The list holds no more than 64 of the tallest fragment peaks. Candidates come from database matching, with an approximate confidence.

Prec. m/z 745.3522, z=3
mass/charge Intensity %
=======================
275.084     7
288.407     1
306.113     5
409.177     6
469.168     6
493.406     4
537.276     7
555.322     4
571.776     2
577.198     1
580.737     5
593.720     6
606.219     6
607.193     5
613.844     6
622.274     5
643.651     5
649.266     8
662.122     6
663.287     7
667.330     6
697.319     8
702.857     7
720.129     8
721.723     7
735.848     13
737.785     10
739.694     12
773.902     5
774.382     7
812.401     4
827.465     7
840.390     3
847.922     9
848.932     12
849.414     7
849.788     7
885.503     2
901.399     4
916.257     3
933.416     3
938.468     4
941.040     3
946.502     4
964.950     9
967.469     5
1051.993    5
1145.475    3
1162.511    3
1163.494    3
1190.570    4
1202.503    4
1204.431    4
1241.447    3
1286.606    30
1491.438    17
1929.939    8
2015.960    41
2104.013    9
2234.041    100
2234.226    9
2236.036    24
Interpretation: MSSYAFFVQTC[Carbamidomethyl]REEHK[hydroxyisobutyryl]K [70%]; or MSSYAFFVQTC[Carbamidomethyl]REEHKK[hydroxyisobutyryl] [15%]
Precursor neutral mass: 2233.035 Da
Ion assignments for the leading candidate: 306.113 = b3; 469.168 = b4; 643.651 = y14 3+; 774.382 = y11 2+; 847.922 = y12 2+; 933.416 = b8; 1051.993 = y16 2+; 1145.475 = b10-NH3; 1162.511 = b10; 2015.960 = y15; 2234.041 = p

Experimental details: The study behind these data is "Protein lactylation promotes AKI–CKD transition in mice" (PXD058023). The sample under study is from Mus musculus. Experimental condition: material: kidney. The peptides result from digestion with trypsin. Data were collected on timsTOF Pro. These are deconvoluted peaks, so an ion of higher charge, the precursor included, can appear at its 1+ m/z.